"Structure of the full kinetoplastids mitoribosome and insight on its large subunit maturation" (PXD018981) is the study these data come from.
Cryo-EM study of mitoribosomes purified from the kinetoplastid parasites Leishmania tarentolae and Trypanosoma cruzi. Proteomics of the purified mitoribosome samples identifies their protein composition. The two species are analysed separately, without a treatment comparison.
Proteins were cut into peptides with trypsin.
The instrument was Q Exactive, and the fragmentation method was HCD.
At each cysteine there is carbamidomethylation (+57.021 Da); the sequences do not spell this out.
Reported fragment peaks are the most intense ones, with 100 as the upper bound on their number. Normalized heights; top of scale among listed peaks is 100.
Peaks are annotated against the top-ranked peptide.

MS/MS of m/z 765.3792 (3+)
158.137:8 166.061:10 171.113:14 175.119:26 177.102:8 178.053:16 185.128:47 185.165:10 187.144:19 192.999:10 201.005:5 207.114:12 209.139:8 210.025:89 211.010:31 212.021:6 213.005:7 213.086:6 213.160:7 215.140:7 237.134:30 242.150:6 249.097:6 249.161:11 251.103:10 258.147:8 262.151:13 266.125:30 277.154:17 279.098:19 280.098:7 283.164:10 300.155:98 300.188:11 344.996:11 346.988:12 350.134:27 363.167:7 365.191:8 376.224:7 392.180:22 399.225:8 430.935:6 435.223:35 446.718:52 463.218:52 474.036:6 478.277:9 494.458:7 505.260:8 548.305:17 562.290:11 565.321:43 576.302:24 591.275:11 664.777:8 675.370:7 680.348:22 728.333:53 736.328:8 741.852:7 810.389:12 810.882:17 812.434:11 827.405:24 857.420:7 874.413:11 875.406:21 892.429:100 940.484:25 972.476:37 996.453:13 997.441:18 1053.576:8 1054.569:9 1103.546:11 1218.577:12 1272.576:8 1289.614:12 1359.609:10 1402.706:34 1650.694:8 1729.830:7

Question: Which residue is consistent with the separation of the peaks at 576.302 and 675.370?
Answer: Between the peaks lies a gap of 99.068, matching valine (V), for which the residue mass is 99.068.

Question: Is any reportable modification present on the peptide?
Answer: No modifications to list.

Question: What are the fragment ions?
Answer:
| m/z | ion |
|---|---|
| 175.119 | y1 |
| 185.128 | b2 |
| 185.165 | LV-28 internal |
| 209.139 | VH-28 internal |
| 213.086 | DP internal |
| 213.160 | LV internal |
| 237.134 | VH internal |
| 242.150 | QL internal |
| 249.161 | YL-28 internal |
| 251.103 | DY-28 internal |
| 262.151 | y2 |
| 266.125 | HQ internal |
| 277.154 | YL internal |
| 279.098 | DY internal |
| 283.164 | y4(2+) |
| 300.155 | b3 |
| 350.134 | ADY internal |
| 365.191 | VHQ internal |
| 376.224 | YLV internal |
| 392.180 | DYL internal |
| 435.223 | a4 |
| 446.718 | y7(2+) |
| 463.218 | b4 |
| 478.277 | LVHQ internal |
| 548.305 | a5 |
| 562.290 | b10-17(2+) |
| 565.321 | y4 |
| 576.302 | b5 |
| 675.370 | b6 |
| 680.348 | y5 |
| 741.852 | y12(2+) |
| 810.389 | y13(2+) |
| 812.434 | b7 |
| 874.413 | y7-18 |
| 875.406 | y7-17 |
| 892.429 | y7 |
| 940.484 | b8 |
| 1053.576 | b9 |
| 1402.706 | b12 |

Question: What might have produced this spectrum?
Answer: LADYLVHQLSFDPDDFRSR - firm

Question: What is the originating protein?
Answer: Uncharacterized protein (LtaPh_1405900, A0A640KBM2, Leishmania tarentolae), residues 294 to 312.

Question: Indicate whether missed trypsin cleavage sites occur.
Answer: Cleavage was missed after R17, for a total of 1.

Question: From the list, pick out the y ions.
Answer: y1, y2, y4, y5, y7, y12 and y13.